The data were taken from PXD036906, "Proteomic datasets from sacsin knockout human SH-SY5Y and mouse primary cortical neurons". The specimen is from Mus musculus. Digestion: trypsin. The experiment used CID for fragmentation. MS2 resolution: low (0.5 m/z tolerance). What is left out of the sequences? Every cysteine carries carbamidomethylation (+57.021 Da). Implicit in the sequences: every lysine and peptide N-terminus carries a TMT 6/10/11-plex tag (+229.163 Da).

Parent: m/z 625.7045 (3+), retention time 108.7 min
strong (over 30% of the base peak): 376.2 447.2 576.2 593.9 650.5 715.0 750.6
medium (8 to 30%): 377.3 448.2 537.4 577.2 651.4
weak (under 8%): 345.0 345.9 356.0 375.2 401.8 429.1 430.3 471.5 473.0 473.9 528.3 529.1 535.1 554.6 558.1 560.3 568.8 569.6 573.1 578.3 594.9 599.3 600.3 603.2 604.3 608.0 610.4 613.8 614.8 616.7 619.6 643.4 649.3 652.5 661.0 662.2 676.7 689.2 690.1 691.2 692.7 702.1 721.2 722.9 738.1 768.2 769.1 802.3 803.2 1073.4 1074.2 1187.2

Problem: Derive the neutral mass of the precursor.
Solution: That works out to 1874.092 Da: (m/z − 1.00728) × 3.

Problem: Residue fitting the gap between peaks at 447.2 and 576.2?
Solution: The separation is 129.0, consistent with glutamate (E) at residue mass 129.0.

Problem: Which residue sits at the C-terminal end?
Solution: That is lysine (K).

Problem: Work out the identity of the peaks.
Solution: 750.6 = b12++, 715.0 = b11++, 650.5 = b10++, 376.2 = y1, 593.9 = b9++, 447.2 = y2, 576.2 = y3, 537.4 = b8++, 577.2 = y3 iso1, 619.6 = p-H2O+++, 689.2 = y4, 528.3 = b8-H2O++, 401.8 = y5++, 558.1 = y3-H2O, 1073.4 = b8

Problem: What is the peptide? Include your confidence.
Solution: FANVPDSILLEAK, near certain

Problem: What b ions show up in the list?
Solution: b8, b9, b10, b11 and b12.

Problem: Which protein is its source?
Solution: Pogo transposable element with ZNF domain (Pogz, Q8BZH4), residues 1179 to 1191.

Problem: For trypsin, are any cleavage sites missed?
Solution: No missed cleavages.